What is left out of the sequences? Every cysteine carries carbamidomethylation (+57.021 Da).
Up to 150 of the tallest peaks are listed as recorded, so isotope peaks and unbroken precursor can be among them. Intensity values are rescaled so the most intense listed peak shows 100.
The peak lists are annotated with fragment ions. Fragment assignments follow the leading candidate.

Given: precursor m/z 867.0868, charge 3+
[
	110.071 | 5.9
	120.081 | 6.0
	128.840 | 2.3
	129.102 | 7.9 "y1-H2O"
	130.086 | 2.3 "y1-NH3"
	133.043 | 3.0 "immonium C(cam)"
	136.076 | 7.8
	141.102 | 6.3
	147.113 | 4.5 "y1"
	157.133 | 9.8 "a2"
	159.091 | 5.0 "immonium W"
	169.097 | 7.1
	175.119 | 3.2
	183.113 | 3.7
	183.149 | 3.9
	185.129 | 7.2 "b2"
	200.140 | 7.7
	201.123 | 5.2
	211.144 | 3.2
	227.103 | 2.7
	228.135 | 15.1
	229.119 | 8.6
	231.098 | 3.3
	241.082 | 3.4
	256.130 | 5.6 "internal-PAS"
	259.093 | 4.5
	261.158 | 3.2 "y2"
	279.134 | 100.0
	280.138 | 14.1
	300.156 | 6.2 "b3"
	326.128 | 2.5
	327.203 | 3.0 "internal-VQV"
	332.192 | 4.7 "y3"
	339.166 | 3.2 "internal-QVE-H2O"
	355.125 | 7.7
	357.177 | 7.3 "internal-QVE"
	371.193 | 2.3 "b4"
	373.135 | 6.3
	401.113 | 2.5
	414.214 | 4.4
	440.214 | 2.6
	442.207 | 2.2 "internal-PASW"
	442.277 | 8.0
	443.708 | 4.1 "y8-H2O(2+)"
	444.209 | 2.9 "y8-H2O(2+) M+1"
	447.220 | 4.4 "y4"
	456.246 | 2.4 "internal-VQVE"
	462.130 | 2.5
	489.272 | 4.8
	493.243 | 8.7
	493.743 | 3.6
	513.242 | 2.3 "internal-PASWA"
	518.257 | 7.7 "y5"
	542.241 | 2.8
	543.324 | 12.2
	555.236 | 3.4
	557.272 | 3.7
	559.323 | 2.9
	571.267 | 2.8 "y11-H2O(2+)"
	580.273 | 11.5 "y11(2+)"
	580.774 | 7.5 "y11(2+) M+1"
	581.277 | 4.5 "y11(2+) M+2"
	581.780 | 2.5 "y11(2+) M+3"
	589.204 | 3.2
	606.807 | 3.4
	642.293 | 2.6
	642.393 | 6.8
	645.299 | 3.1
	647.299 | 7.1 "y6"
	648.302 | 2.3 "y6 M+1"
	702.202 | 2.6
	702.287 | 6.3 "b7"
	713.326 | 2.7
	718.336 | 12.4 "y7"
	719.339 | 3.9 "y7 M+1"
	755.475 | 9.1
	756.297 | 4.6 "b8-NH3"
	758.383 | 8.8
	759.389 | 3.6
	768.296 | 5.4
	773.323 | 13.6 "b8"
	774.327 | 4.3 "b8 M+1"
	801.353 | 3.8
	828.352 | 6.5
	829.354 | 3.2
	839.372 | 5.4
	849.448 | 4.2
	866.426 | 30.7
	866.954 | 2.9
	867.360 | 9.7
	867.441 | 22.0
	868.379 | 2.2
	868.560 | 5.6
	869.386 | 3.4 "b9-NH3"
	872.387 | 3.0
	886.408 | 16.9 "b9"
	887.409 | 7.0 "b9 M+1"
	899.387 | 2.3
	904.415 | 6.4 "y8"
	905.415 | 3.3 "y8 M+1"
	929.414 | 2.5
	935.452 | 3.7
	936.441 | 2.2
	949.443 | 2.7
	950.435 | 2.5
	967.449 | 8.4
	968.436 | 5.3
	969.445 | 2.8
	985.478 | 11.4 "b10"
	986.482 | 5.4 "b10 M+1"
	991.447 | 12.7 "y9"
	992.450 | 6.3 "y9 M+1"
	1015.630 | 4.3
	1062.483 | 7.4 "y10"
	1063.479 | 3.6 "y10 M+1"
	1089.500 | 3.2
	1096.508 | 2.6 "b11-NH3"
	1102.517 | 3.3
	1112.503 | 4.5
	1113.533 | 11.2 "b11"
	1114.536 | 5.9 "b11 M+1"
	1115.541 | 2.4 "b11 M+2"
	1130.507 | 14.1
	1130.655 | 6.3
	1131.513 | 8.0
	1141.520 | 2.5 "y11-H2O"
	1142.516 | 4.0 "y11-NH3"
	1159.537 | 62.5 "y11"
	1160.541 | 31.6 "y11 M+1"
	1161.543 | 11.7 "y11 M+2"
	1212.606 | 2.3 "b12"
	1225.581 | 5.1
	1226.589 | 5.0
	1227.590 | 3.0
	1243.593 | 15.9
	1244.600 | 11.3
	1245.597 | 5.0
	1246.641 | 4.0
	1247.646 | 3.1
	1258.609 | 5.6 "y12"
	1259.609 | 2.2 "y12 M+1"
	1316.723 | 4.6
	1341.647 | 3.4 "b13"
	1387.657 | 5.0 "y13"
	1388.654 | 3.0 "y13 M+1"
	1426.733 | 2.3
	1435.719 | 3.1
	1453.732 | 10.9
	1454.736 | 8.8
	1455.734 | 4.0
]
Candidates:
* AIDAGCNALVQVEVPASWAEADANK | 0.98
Molecular formula: C111H175N31O39S; Calculated monoisotopic mass: 2598.2384 Da; Mass error: +0.1 ppm; Cleavages seen: 21 of 24; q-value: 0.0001; Protein: Pyruvate:ferredoxin oxidoreductase (nifJ, A0A857DFJ8); Location: 602-626; Order not fixed by the main ion series: A1-I2, G5-N7

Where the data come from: The origin of the sample is Dehalobacter restrictus. The proteins had been digested by trypsin. MS2 spectra: HCD, acquired on Orbitrap Exploris 480.